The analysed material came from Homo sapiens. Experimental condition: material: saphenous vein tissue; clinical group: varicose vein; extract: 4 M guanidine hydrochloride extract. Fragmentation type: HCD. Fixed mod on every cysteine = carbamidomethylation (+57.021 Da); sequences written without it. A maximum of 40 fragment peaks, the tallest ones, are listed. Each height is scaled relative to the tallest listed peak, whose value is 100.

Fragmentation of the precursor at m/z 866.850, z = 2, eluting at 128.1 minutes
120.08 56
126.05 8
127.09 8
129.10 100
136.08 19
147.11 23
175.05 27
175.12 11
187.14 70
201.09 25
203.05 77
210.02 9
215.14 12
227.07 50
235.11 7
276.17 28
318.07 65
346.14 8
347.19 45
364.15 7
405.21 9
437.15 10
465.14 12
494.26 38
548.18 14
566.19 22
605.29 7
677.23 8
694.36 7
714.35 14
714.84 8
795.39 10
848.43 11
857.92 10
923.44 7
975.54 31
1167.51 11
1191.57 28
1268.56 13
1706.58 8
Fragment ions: 347.19 y3; 494.26 y4; 795.39 y7; 923.44 y8; 1167.51 y10; 1268.56 y11; 203.05 b1; 318.07 b2; 465.14 b3; 566.19 b4; 201.09 y2-H2O; 605.29 y5-H2O; 548.18 b4-H2O; 677.23 b5-H2O; 175.05 a1; 437.15 a3; 276.17 int. FK; 405.21 int. EFK; 120.08 imm(F)
Leading candidate: (ac)-CDFTEDQTAEFKEA
Certainty: 0.99
Runners-up: none
Elemental formula: C73H105N17O30S
Theoretical neutral mass: 1731.6934 Da
Backbone bonds with an ion: 8 of 13
Order not shown by the fragments: E5-D6, T8-E10, K12-A14